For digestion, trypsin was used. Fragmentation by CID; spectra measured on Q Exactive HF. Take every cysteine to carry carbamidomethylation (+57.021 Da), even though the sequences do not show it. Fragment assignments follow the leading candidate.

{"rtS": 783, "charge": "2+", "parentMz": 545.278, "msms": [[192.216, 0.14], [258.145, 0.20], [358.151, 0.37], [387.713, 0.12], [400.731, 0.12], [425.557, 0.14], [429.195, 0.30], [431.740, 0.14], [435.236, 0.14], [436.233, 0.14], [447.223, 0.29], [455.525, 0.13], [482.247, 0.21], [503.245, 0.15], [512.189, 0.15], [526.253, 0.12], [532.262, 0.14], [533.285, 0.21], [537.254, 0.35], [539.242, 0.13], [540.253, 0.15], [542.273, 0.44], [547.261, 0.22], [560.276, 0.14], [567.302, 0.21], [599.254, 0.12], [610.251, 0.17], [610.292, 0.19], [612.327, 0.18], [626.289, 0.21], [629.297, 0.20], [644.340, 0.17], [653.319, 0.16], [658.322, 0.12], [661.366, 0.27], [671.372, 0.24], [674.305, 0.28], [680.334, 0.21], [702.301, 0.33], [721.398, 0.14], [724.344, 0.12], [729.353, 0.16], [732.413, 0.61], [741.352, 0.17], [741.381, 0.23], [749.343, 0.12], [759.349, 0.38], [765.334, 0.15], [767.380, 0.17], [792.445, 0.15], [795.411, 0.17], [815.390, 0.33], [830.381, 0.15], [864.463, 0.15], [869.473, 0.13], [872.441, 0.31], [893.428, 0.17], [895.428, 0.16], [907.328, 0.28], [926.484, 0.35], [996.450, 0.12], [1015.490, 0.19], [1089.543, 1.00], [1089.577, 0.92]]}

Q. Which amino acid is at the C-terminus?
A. K, lysine.

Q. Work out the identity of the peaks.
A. 661.366 y5, 732.413 y6, 869.473 y7, 435.236 y7^2+, 926.484 y8, 358.151 b3, 429.195 b4, 542.273 b5, 702.301 b6, 815.390 b7, 258.145 y2-17, 644.340 y5-17, 674.305 a6

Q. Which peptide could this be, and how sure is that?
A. YGHALCLQK - very high, 99%

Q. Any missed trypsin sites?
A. There are none.

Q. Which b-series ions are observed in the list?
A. b3, b4, b5, b6 and b7.

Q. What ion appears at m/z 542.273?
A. Peak at m/z 542.273, assigned b5: the first 5 residues (YGHAL), charge 1+.

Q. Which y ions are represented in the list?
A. y5, y6, y7 and y8.